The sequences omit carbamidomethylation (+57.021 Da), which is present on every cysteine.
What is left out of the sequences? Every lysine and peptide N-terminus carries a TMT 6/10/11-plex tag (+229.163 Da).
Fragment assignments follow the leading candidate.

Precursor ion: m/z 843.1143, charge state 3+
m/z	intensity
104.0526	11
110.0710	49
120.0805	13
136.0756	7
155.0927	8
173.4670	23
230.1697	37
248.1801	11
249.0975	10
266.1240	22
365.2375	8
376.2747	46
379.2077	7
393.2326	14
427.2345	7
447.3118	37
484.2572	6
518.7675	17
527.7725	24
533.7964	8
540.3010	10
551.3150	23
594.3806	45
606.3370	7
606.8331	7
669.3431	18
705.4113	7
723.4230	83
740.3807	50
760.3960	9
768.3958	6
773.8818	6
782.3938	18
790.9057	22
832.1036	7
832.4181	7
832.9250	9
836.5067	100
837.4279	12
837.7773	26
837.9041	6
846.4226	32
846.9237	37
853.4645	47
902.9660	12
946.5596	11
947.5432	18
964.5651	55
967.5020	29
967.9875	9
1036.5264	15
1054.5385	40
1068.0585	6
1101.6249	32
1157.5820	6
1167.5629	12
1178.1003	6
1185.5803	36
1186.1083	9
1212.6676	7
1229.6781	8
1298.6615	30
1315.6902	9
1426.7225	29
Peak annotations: 376.27 -> y1 +K, 447.31 -> y2 +A, 594.38 -> y3 +F, 723.42 -> y4 +E, 836.51 -> y5 +I, 964.57 -> y6 +Q, 1101.62 -> y7 +H, 551.32 -> y7^2, 1229.68 -> y8 +Q, 1068.06 -> y16^2, 393.23 -> b1 +Y, 540.30 -> b2 +F, 669.34 -> b3 +E, 740.38 -> b4 +A, 853.46 -> b5 +I, 967.50 -> b6 +N, 1054.54 -> b7 +S, 1185.58 -> b8 +M, 1298.66 -> b9 +L, 1426.72 -> b10 +Q, 782.39 -> b11^2 +H, 846.42 -> b12^2 +Q, 902.97 -> b13^2 +I, 705.41 -> y4-18, 946.56 -> y6-18, 947.54 -> y6-17, 606.34 -> y8-18^2, 606.83 -> y8-17^2, 1036.53 -> b7-18, 1167.56 -> b8-18, 773.88 -> b11-17^2, 837.90 -> b12-17^2, 365.24 -> a1, 1157.58 -> a8, 266.12 -> internal-QH, 379.21 -> internal-LQH, 104.05 -> imm. M, 110.07 -> imm. H, 120.08 -> imm. F, 136.08 -> imm. Y, 230.17 -> intact tag, 846.92 -> b12^2+i
Hits: {"YFEAINSMLQHQIEFAK": 0.99}
PTMs: only the fixed ones
Molecular formula: C111[13C]8H181N25[15N]2O31S
Mass error: -5.4 ppm
Bond coverage: 16 of 16
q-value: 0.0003
Protein: Putative hmp1 protein (CTHT_0051240, G0SDC0)
Protein positions: 56-72
Measured neutral mass: 2526.321 Da
Order taken from the database: none

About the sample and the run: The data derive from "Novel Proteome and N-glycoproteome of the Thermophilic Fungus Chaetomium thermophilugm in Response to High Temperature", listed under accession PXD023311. The sample under study is from Thermochaetoides thermophila. The sample: strain: CGMCC 3.17990; material: mycelium; medium: CCM medium; time: 3 days growth; temperature: 30, 50 and 55 °C mixed in one TMT set; fraction: 18. Proteins were subjected to digestion with trypsin. Acquired on Q Exactive Plus with HCD.